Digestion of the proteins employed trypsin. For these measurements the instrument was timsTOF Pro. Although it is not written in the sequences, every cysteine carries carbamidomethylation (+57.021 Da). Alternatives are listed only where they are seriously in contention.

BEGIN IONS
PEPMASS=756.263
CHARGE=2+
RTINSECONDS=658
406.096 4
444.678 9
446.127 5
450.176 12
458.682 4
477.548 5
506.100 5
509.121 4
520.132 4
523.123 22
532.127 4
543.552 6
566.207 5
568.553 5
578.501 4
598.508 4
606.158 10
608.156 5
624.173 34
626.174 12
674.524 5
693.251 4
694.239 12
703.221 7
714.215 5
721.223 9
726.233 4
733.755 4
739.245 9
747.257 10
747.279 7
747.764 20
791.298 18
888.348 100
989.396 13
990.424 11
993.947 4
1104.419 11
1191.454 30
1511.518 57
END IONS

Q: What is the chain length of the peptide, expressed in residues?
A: 12 residues.

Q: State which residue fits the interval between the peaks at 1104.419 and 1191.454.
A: Measured gap 87.035 versus residue mass 87.032: a match to serine (S).

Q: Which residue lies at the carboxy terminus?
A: R, arginine.

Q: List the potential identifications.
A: CCSDTPPEDCDR, confident

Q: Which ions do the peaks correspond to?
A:
444.678: y(7)(2+)
450.176: y(3)
520.132: internal EDCD
523.123: b(4)
606.158: b(5)-H2O
624.173: b(5)
694.239: y(5)
703.221: b(6)-H2O
721.223: b(6)
747.257: parent-H2O(2+)
791.298: y(6)
888.348: y(7)
989.396: y(8)
1104.419: y(9)
1191.454: y(10)
1511.518: parent